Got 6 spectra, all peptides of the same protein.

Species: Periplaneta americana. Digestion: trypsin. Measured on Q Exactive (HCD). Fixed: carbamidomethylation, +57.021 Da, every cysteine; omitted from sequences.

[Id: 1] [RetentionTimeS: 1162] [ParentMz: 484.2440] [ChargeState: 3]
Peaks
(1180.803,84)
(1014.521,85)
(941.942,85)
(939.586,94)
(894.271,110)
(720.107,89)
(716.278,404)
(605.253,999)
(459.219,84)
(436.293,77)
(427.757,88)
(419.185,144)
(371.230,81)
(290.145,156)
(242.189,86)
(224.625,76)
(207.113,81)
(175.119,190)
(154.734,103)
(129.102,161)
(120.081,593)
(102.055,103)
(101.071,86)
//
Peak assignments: y1 175.119, y2 290.145, y3 419.185, y5 605.253, b2 242.189, b3 371.230, y6-NH3 716.278, b9-H2O 1014.521, imm(Q) 101.071, imm(E) 102.055, imm(F) 120.081
Peptide call: IKELSFQGEEDR, 0.99

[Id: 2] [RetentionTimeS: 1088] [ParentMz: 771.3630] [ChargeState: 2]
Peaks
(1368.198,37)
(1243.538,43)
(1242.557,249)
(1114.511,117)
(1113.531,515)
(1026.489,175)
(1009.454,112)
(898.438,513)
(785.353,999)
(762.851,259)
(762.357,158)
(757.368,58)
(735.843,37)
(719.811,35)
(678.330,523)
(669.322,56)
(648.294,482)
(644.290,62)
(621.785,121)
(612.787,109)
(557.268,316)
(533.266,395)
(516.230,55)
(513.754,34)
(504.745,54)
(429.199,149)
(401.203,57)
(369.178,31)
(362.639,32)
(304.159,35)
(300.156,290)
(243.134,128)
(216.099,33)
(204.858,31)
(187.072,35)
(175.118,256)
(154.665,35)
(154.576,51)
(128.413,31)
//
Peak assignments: y1 175.118, y2 304.159, y4 533.266, y5 648.294, y6 785.353, y7 898.438, y8 1026.489, y8 2+ 513.754, y9 1113.531, y9 2+ 557.268, y10 1242.557, y10 2+ 621.785, y11 2+ 678.330, y12 2+ 735.843, b2 187.072, b3 300.156, b4 429.199, b5 516.230, b6 644.290, b7 757.368, b9 1009.454, y8-H2O 2+ 504.745, y10-H2O 2+ 612.787, y11-H2O 2+ 669.322, a4 401.203, precursor-H2O 2+ 762.357, precursor-NH3 2+ 762.851, SQ internal 216.099, LE internal 243.134
Peptide call: ADLESQLHDTQER, 0.99

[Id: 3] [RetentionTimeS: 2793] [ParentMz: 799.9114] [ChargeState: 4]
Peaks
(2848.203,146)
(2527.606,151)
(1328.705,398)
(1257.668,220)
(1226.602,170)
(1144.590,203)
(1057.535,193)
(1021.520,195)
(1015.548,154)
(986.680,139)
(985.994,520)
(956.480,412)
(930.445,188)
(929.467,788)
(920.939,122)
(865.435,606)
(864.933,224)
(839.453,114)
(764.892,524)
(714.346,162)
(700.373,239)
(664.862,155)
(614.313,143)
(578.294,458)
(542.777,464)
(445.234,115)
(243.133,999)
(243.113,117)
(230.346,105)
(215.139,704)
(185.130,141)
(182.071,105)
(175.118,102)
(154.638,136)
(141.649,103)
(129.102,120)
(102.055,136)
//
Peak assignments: y1 175.118, y8 1015.548, y9 1144.590, y10 1257.668, y11 1328.705, y11 2+ 664.862, y12 2+ 700.373, y13 2+ 764.892, y15 2+ 864.933, y16 2+ 929.467, y17 2+ 985.994, y18 2+ 1021.520, b2 243.133, b8 956.480, b9 2+ 542.777, b10 2+ 578.294, b11 1226.602, y16-NH3 2+ 920.939, a2 215.139, imm(E) 102.055
Peptide call: LEVEKDELQAALEEAEAALEQEENKVLR, 0.99

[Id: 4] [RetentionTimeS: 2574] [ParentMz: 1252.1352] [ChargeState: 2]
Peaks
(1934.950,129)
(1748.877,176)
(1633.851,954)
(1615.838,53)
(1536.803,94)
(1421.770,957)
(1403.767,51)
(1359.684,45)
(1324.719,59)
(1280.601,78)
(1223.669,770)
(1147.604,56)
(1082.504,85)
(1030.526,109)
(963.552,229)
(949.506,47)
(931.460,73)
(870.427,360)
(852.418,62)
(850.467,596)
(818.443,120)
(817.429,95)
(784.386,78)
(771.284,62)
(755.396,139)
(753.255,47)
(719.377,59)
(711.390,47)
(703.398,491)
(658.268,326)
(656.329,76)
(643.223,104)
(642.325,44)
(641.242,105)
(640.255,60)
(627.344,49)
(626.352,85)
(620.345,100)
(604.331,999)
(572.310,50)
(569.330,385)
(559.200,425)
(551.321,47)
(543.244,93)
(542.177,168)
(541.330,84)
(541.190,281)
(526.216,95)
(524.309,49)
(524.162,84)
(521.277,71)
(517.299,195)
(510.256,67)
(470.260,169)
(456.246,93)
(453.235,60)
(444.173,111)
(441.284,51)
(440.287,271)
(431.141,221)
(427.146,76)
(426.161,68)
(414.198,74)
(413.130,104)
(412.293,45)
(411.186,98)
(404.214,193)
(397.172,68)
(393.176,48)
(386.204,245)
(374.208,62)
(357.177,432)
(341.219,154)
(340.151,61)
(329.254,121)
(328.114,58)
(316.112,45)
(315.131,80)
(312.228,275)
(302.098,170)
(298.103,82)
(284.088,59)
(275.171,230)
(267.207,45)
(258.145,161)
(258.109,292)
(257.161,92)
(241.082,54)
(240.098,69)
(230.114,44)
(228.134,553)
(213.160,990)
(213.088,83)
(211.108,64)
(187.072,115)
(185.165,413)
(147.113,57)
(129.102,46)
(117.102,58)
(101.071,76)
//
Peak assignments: y1 147.113, y2 275.171, y3 404.214, y4 517.299, y5 604.331, y6 703.398, y7 850.467, y8 963.552, y10 1223.669, y11 1324.719, y12 1421.770, y12 2+ 711.390, y13 1536.803, y14 1633.851, y14 2+ 817.429, y15 1748.877, y17 1934.950, b2 213.160, b3 312.228, b4 440.287, b5 569.330, b6 626.352, b7 755.396, b8 870.427, b10 1082.504, b12 1280.601, y1-H2O 129.102, y2-H2O 257.161, y2-NH3 258.145, y3-H2O 386.204, y12-H2O 1403.767, y14-H2O 1615.838, b5-H2O 551.321, b8-H2O 852.418, a2 185.165, a4 412.293, EG internal 187.072, DP internal 213.088, VQ internal 228.134, QE-CO internal 230.114, QE-H2O internal 240.098, QE internal 258.109, GED-H2O internal 284.088, EGE-H2O internal 298.103, GED internal 302.098, QEG internal 315.131, EGE internal 316.112, DPD internal 328.114, IVQ internal 341.219, VQE internal 357.177, PYL internal 374.208, PDPT internal 411.186, VQEG internal 414.198, EGED internal 431.141, QEGE internal 444.173, IVQE internal 470.260, PYLF internal 521.277, PTPYL internal 572.310, PYLFV internal 620.345, PTPYLF internal 719.377, imm(Q) 101.071
Peptide call: VIVQEGEDPDPTPYLFVSLEQK, 0.99

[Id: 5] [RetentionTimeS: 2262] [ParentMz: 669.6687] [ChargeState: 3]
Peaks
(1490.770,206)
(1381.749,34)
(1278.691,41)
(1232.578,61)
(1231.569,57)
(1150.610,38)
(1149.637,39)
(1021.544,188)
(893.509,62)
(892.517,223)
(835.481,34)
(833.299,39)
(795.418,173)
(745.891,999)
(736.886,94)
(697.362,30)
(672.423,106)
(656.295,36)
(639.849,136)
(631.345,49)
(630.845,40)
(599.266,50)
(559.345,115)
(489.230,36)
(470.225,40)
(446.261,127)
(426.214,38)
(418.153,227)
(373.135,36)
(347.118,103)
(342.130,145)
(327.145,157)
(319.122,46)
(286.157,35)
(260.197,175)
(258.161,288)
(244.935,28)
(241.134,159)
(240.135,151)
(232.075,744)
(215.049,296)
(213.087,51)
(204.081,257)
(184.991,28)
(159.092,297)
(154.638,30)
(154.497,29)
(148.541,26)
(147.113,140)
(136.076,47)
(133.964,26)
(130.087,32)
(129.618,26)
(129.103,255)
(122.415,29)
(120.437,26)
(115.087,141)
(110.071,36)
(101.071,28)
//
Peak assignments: y1 147.113, y2 260.197, y4 446.261, y5 559.345, y6 672.423, y7 835.481, y8 892.517, y9 1021.544, y10 1149.637, y11 1278.691, y11 2+ 639.849, y12 2+ 697.362, y13 1490.770, y13 2+ 745.891, y14 2+ 795.418, b2 232.075, b3 418.153, y1-H2O 129.103, y1-NH3 130.087, y11-H2O 2+ 630.845, y11-NH3 2+ 631.345, y13-H2O 2+ 736.886, a2 204.081, PD internal 213.087, WV-CO internal 258.161, WV internal 286.157, CW-CO internal 319.122, PDE internal 342.130, CW internal 347.118, PDEK internal 470.225, PDEKE internal 599.266, imm(Y) 136.076, imm(W) 159.092
Peptide call: ACWVPDEKEGYLLGEIK, 0.99

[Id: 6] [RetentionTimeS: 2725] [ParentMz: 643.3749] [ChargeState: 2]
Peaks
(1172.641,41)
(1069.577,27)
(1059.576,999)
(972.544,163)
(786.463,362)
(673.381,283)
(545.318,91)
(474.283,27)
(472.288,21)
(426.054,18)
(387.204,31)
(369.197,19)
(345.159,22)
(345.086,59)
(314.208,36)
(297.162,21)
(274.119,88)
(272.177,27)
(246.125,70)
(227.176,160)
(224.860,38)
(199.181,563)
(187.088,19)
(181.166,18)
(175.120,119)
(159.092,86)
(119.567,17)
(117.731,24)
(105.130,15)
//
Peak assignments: y1 175.120, y3 474.283, y4 545.318, y5 673.381, y6 786.463, y7 972.544, y8 1059.576, b2 227.176, b3 314.208, a2 199.181, SW-CO internal 246.125, SW internal 274.119, ISW internal 387.204, imm(W) 159.092
Peptide call: IISWLQAWIR, 0.99

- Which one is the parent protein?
  Myosin heavy chain, muscle (ANN_16030, A0ABQ8SHU0).